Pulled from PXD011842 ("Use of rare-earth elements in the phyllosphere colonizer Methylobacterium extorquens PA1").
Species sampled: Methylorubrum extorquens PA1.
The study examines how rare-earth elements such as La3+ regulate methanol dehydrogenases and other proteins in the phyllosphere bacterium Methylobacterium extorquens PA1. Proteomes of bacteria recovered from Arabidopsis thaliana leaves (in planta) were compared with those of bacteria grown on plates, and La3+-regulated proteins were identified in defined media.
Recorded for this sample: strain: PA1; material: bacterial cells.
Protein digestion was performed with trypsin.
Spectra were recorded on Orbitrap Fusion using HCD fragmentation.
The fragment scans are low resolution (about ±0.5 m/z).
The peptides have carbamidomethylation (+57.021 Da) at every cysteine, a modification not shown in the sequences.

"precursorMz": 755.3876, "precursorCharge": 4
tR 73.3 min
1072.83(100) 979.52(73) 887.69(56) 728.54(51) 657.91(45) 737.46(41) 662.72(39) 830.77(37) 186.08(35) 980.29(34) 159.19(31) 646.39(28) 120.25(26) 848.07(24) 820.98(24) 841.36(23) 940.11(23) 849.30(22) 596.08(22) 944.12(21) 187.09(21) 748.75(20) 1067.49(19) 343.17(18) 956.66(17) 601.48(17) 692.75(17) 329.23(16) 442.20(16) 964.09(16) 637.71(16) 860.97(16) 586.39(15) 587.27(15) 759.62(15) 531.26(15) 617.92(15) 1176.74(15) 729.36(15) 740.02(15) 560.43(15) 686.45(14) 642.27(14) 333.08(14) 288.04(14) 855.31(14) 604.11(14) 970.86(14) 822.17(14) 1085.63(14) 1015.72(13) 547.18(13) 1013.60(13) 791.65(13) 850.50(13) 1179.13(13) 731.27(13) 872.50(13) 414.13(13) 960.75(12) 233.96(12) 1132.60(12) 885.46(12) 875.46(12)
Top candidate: ARDTSDTTPLTTRDELIAWFAAGEKPR, probability 99%
Formula: C131H208N38O44; Theoretical neutral mass: 3017.5207 Da; Mass error: +0.2 ppm; Intensity explained: 38%; Bonds covered: 11 of 26; Order not fixed by the main ion series: A1-D3, T4-S5, T7-T12, R13-L16, G23-R27
Identified fragments: 1072.83 b19++, 979.52 b18++, 887.69 b16++, 728.54 y7, 830.77 b15++ or b23+++, 159.19 immonium W, 646.39 b6, 120.25 immonium F, 944.12 b17++, 343.17 b3, 329.23 y6++, 586.39 y5, 587.27 y15+++, 531.26 b5, 1132.60 y10, 875.46 y8